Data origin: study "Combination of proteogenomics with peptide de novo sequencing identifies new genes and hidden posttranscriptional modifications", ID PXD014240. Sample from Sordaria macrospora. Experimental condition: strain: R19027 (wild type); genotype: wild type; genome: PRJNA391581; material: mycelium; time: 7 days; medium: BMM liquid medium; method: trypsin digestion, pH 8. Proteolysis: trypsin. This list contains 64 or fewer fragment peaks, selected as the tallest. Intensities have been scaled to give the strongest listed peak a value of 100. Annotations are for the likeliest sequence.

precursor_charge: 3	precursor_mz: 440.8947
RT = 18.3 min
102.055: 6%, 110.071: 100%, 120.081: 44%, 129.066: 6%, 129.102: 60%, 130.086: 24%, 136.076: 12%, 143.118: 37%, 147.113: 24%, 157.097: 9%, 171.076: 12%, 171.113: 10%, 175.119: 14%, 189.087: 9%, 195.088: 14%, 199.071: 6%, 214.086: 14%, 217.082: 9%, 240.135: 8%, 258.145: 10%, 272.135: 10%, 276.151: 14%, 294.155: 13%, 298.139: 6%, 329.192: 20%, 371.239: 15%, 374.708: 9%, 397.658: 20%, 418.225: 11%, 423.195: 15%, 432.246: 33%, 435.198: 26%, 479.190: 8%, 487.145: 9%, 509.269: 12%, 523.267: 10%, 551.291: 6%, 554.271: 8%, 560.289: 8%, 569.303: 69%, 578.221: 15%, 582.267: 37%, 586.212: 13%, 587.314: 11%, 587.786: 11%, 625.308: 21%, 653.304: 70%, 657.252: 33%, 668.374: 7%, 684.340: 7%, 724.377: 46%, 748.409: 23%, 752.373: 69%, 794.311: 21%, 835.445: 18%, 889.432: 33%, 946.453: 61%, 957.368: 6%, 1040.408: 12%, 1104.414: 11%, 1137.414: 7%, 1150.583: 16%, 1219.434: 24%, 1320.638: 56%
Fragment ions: 147.113 is y1, 432.246 is y4, 569.303 is y5, 668.374 is y6, 272.135 is b2, 435.198 is b3, 582.267 is b4, 653.304 is b5, 752.373 is b6, 889.432 is b7, 946.453 is b8, 523.267 is b9++, 587.786 is b10++, 129.102 is y1-H2O, 130.086 is y1-NH3, 258.145 is y2-H2O, 551.291 is y5-H2O, 554.271 is a4, 625.308 is a5, 724.377 is a6, 143.118 is internal AV-CO, 157.097 is internal GV, 171.113 is internal AV, 195.088 is internal HG, 294.155 is internal VHG, 423.195 is internal HGVE, 102.055 is immonium E, 110.071 is immonium H, 120.081 is immonium F, 136.076 is immonium Y
Sequence: RDYFAVHGVEK
Confidence: 0.99
Molecular formula: C60H89N17O17; Precursor error: +0.0 ppm; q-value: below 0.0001; From protein: Small-subunit processome Utp12 domain-containing protein (SMACR_00433, A0A8S8ZPH3); Position in protein: 50-60; Species: Sordaria macrospora